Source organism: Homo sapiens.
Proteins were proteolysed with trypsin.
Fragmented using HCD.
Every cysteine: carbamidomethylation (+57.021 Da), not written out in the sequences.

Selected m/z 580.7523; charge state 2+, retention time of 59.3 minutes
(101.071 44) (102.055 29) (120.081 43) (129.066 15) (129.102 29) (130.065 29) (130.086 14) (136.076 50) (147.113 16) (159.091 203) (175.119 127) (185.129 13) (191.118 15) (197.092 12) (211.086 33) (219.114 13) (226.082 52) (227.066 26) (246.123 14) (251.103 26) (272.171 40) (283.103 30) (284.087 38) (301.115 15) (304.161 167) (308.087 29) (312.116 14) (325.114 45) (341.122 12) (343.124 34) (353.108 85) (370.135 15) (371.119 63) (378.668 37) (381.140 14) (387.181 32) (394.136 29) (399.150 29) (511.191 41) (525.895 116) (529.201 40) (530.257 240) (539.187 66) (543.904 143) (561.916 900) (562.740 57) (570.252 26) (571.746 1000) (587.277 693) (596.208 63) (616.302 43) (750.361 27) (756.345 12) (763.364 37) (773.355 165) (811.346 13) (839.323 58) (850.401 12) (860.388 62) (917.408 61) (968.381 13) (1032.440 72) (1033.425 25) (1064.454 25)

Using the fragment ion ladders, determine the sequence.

The precursor at m/z 580.7523 with charge 2+ has a neutral mass of 1159.490 Da.

y series, read from the C-terminus, beginning at water plus a proton (19.018):
y1 175.119: +156.101 = R
y2 304.161: +129.042 = E
y4 530.257: +226.096 = possibly E + P
y5 587.277: +57.020 = G
y6 773.355: +186.078 = W
y7 860.388: +87.033 = S
y8 917.408: +57.020 = G
y9 1032.440: +115.032 = maybe D
What remains between the final y ion and the whole peptide (MH+)? 128.06 = Q

Combined: Q{115.032}GSWG{226.096}ER. These steps give only the mass of each gap.

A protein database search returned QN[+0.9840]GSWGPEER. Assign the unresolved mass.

- N[+0.9840]: calculated 115.027, observed 115.032
- PE: calculated 226.095, observed 226.096
Total: 1159.489 Da calculated, 1159.490 Da from the precursor.

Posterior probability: 0.99
Peak labels: 101.07 -> a1, 102.06 -> imm(E), 159.09 -> imm(W), 175.12 -> y1, 226.08 -> b2-18, 227.07 -> b2-17, 283.10 -> b3-18, 284.09 -> b3-17, 301.12 -> b3, 304.16 -> y2, 370.14 -> b4-18, 371.12 -> b4-17, 378.67 -> y6-17^2, 387.18 -> y6^2, 530.26 -> y4, 570.25 -> y5-17, 571.75 -> parent-18^2, 587.28 -> y5, 773.36 -> y6, 839.32 -> b8-18, 860.39 -> y7, 917.41 -> y8, 1032.44 -> y9